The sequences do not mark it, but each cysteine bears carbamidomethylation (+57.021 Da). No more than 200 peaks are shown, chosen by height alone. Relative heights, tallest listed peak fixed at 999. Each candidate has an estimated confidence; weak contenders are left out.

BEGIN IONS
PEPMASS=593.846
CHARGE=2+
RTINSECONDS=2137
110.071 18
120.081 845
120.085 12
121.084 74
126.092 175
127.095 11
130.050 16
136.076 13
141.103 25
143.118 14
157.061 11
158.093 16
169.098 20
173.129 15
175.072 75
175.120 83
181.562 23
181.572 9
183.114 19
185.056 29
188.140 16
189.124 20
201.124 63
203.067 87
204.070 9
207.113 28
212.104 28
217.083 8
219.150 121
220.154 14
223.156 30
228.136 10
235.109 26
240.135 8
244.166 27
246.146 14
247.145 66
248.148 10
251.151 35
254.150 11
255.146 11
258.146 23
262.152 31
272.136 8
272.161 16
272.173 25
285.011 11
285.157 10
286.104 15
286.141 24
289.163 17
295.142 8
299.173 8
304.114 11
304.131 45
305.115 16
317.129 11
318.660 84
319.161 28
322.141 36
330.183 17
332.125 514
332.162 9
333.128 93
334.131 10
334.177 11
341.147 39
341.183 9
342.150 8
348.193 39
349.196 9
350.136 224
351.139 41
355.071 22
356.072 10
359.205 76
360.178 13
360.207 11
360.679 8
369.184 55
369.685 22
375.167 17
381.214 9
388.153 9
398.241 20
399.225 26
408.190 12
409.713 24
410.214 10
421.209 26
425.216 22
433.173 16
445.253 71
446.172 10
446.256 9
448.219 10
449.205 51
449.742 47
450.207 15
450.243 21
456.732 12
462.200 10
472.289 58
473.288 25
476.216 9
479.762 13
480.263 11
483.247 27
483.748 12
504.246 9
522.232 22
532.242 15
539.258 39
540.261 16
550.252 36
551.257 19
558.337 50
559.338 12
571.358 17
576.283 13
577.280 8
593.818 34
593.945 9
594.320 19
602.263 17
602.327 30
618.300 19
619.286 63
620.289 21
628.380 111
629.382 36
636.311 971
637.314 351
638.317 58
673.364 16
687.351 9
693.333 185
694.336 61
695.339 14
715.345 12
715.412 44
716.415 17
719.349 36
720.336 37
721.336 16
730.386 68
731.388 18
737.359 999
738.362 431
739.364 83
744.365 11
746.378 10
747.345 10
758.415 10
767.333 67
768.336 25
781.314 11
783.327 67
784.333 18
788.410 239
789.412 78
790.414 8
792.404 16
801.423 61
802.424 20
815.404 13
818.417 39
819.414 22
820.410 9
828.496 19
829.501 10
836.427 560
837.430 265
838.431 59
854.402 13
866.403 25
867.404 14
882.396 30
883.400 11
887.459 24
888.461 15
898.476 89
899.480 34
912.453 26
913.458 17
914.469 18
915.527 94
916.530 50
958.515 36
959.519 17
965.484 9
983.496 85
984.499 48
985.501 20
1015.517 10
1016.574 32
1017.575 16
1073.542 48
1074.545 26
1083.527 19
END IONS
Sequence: K[+42.0106]TSLLEQK[+42.0106]R, 40%
Precursor neutral mass: 1185.677 Da
Peak identities: 175.12 -> y1+, 602.33 -> y4+, 715.41 -> y5+, 828.50 -> y6+, 915.53 -> y7+, 1016.57 -> y8+, 272.16 -> b2+, 158.09 -> y1-NH3+, 254.15 -> b2-H2O+, 341.18 -> b3-H2O+, 143.12 -> a1+, 244.17 -> a2+, 126.09 -> imm. K(ac)-NH3, 127.10 -> imm. K(ac)-NH3 13C, 716.42 -> y5+ 13C, 829.50 -> y6+ 13C, 916.53 -> y7+ 13C, 1017.58 -> y8+ 13C

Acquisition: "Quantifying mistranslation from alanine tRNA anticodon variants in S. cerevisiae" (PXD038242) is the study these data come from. Organism of origin: Saccharomyces cerevisiae. The sample: material: cells; medium: medium lacking leucine and uracil. Protein cleavage by trypsin. Fragmentation by HCD; spectra measured on Orbitrap Eclipse.